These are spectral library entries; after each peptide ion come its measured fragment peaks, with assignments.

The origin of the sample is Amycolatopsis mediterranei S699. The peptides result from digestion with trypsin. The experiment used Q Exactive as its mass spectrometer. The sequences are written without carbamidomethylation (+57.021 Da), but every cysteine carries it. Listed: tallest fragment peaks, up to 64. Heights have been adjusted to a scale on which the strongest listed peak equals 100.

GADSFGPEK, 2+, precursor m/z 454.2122
```text
> (70.066, 28) "imm(P)"
> (72.081, 16)
> (74.060, 7)
> (84.044, 3) "imm(E-H2O)"
> (84.081, 11) "imm(K-NH3)"
> (86.097, 100)
> (87.079, 3)
> (88.039, 6) "imm(D)"
> (101.071, 85) "a2"
> (102.055, 7) "imm(E)"
> (110.071, 22)
> (120.081, 10) "imm(F)"
> (127.086, 3)
> (129.066, 50) "b2"
> (129.102, 19) "y1-H2O"
> (130.086, 8) "y1-NH3"
> (136.076, 33)
> (141.102, 5)
> (147.112, 14) "y1"
> (155.081, 6)
> (159.076, 3)
> (169.097, 5)
> (173.092, 13)
> (175.071, 3)
> (175.119, 15)
> (178.052, 3)
> (185.164, 7)
> (187.071, 6)
> (187.108, 3)
> (199.180, 47)
> (201.086, 7)
> (203.066, 5)
> (208.938, 7)
> (221.103, 3)
> (227.102, 6)
> (227.175, 18)
> (244.093, 13) "b3"
> (249.159, 31)
> (253.091, 3)
> (258.109, 11)
> (284.123, 6) "int(GPE)"
> (316.173, 35)
> (329.146, 7)
> (329.189, 5)
> (373.208, 18) "y3"
> (392.212, 5)
> (430.228, 40) "y4"
> (463.247, 8)
> (466.277, 44)
> (508.215, 6)
> (534.284, 8)
> (545.264, 7)
> (567.249, 3)
> (577.295, 18) "y5"
> (579.356, 8)
> (609.267, 11)
> (616.304, 34)
> (631.341, 42)
> (664.330, 27) "y6"
> (680.302, 31)
> (707.421, 14)
> (761.342, 6) "y7-H2O"
> (779.355, 40) "y7"
> (793.377, 3)
```
Probability: 99%

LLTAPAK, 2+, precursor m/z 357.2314
```text
> (70.066, 10) "imm(P)"
> (72.081, 12)
> (74.061, 2) "imm(T)"
> (84.045, 5)
> (84.081, 5) "imm(K-NH3)"
> (86.097, 100) "imm(L/I)"
> (102.055, 2)
> (110.072, 6)
> (129.066, 4)
> (129.102, 9) "y1-H2O"
> (130.086, 3) "y1-NH3"
> (141.102, 2) "int(AP-CO)"
> (143.118, 5)
> (147.113, 9) "y1"
> (154.087, 2)
> (157.134, 5)
> (169.097, 5) "int(AP)"
> (173.092, 2) "int(TA)"
> (175.118, 9)
> (185.129, 2)
> (185.165, 2)
> (187.107, 2)
> (197.128, 3)
> (199.107, 2)
> (199.180, 36) "a2"
> (200.139, 3) "y2-H2O"
> (208.151, 3)
> (214.118, 3)
> (218.150, 4) "y2"
> (227.175, 6) "b2"
> (228.134, 1)
> (240.097, 3)
> (240.134, 1) "int(APA)"
> (256.129, 2)
> (270.145, 2) "int(TAP)"
> (271.177, 1)
> (288.202, 6)
> (297.120, 1)
> (297.192, 3) "y3-H2O"
> (315.202, 47) "y3"
> (327.203, 2)
> (341.182, 1) "int(TAPA)"
> (352.204, 1)
> (365.181, 1)
> (386.239, 5) "y4"
> (401.285, 2)
> (405.259, 2)
> (416.260, 2)
> (433.256, 3)
> (458.309, 11)
> (487.287, 23) "y5"
> (497.271, 2)
> (503.293, 3)
> (531.288, 4)
> (569.342, 2)
> (582.364, 3) "y6-H2O"
> (600.370, 6) "y6"
```
Probability: 99%

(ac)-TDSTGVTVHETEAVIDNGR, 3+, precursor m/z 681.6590
```text
> (144.065, 21) "b1"
> (175.118, 13) "y1"
> (178.052, 21)
> (185.055, 16)
> (208.058, 71)
> (210.025, 66)
> (241.081, 74) "b2-H2O"
> (318.127, 11) "a3"
> (328.114, 21) "b3-H2O"
> (346.182, 90) "y3"
> (429.159, 54) "b4-H2O"
> (461.209, 52) "y4"
> (486.179, 15) "b5-H2O"
> (574.290, 100) "y5"
> (577.251, 13)
> (621.297, 39)
> (673.364, 18) "y6"
> (721.353, 35)
> (744.394, 44) "y7"
> (770.889, 15)
> (799.395, 73)
> (849.928, 21)
> (850.436, 30)
> (873.431, 18) "y8"
> (893.430, 38)
> (974.484, 46) "y9"
> (1046.540, 17)
> (1103.520, 44) "y10"
> (1241.586, 33)
> (1371.604, 19)
```
Probability: 99%

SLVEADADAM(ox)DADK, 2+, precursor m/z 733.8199
```text
> (129.102, 7) "y1-H2O"
> (131.081, 3)
> (173.128, 69) "a2"
> (178.053, 5)
> (201.123, 100) "b2"
> (209.264, 3)
> (210.025, 22)
> (229.118, 28)
> (255.170, 6)
> (260.125, 6)
> (262.139, 3) "y2"
> (288.119, 5)
> (300.154, 6) "int(VEA)"
> (300.192, 19) "b3"
> (333.177, 6) "y3"
> (425.261, 6)
> (429.235, 6) "b4"
> (444.208, 5)
> (448.202, 8) "y4"
> (508.204, 4)
> (589.254, 4)
> (595.235, 2) "y5"
> (602.274, 5) "y6-CH4SO"
> (603.278, 6)
> (666.275, 6) "y6"
> (667.279, 8)
> (668.274, 8)
> (707.365, 8)
> (712.370, 12)
> (717.343, 10)
> (718.313, 3)
> (781.303, 5) "y7"
> (782.302, 7)
> (783.311, 9)
> (788.339, 2) "y8-CH4SO"
> (789.346, 7)
> (852.332, 5) "y8"
> (853.336, 9)
> (854.344, 13)
> (903.361, 5) "y9-CH4SO"
> (904.370, 7)
> (905.374, 8)
> (939.502, 8)
> (967.367, 4) "y9"
> (968.370, 11)
> (969.369, 20)
> (974.398, 7) "y10-CH4SO"
> (975.409, 11)
> (976.419, 11)
> (1038.394, 8) "y10"
> (1039.409, 16)
> (1040.405, 33)
> (1067.548, 7)
> (1103.441, 5) "y11-CH4SO"
> (1104.452, 9)
> (1105.453, 14)
> (1150.431, 4) "y11-NH3"
> (1151.434, 7)
> (1168.452, 11)
> (1169.452, 27)
> (1182.573, 8)
> (1203.539, 4)
> (1204.519, 6)
> (1268.513, 10)
```
Probability: 99%